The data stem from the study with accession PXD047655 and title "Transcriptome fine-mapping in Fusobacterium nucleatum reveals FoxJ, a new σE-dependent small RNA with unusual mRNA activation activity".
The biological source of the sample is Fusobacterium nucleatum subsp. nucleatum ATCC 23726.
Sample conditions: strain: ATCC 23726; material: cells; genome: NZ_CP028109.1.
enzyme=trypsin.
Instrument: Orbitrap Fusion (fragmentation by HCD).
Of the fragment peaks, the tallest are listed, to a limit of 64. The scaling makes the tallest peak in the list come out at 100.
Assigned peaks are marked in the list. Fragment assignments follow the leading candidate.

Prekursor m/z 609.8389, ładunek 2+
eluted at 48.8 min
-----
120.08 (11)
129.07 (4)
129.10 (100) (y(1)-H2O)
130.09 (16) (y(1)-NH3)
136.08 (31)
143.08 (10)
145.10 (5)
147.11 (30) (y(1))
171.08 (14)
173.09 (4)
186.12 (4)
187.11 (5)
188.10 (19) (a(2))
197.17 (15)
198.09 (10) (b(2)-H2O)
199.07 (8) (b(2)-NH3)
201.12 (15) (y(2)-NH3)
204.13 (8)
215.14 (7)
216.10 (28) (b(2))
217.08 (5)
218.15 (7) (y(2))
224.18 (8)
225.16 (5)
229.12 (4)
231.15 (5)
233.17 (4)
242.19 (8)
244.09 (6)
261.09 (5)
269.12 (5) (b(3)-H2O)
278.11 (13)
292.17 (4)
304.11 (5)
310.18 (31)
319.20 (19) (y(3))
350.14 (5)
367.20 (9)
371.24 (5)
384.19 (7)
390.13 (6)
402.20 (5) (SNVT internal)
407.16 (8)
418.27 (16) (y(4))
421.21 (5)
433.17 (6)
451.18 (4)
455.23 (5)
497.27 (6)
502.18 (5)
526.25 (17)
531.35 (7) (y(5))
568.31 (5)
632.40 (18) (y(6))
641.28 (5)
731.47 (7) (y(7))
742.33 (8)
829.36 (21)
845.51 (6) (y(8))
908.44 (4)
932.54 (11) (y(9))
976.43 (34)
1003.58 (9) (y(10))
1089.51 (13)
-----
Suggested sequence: NTASNVTIVTAK (0.99)
Mods: none
Chemical formula: C51H91N15O19
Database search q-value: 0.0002
Neutral mass: 1217.663 Da
Likely interfering peptide: KLFSTDSEYK (2+), giving 242.19 (b(2)), 310.18 (y(2)), 526.25 (y(4)), 641.28 (y(5)), 742.33 (y(6)), 829.36 (y(7)), 908.44 (b(8)), 976.43 (y(8)), 1089.51 (y(9))